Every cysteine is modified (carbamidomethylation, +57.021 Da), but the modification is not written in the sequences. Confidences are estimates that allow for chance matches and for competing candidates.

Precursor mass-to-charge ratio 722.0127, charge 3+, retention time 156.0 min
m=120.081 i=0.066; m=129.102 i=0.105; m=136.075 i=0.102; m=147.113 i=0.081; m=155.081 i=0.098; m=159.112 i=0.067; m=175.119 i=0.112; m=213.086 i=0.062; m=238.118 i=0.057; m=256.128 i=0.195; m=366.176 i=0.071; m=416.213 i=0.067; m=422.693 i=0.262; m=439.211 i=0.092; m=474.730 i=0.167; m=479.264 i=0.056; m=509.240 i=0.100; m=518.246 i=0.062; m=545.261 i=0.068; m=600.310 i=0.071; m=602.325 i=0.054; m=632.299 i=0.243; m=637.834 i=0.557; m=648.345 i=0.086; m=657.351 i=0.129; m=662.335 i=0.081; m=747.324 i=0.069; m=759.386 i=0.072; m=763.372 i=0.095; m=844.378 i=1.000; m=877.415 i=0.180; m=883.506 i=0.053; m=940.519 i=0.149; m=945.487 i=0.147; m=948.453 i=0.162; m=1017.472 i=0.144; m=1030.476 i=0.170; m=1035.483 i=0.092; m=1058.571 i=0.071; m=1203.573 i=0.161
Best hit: (carb)-ALRTDYNASVSVPDSSGPER [99%]
Molecular formula: C89H142N28O35
Calculated mass: 2163.0192 Da
Mass error: -1.4 ppm
Intensity explained: 61%
From protein: Heterogeneous nuclear ribonucleoprotein K (HNRNPK, P61978)
Residues: 67-86
Organism: Homo sapiens
Measured neutral mass: 2163.016 Da
What each peak is: 136.075 imm. Y; 155.081 int(GP); 175.119 y1; 213.086 int(PD); 422.693 y8 2+; 439.211 b7 2+; 474.730 b8 2+; 509.240 b9-H2O 2+; 518.246 b9 2+; 600.310 b5; 632.299 y6; 747.324 y7; 763.372 b6; 844.378 y8; 877.415 b7; 948.453 b8; 1017.472 b9-H2O; 1030.476 y10; 1035.483 b9; 1203.573 b11-H2O

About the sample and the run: The sample was taken from Homo sapiens. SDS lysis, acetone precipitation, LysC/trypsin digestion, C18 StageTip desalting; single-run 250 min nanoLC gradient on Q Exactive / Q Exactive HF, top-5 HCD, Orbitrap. Experimental condition: material: cell line; strain: TYKNUCP. Proteins were proteolysed with trypsin. MS/MS fragmentation: HCD.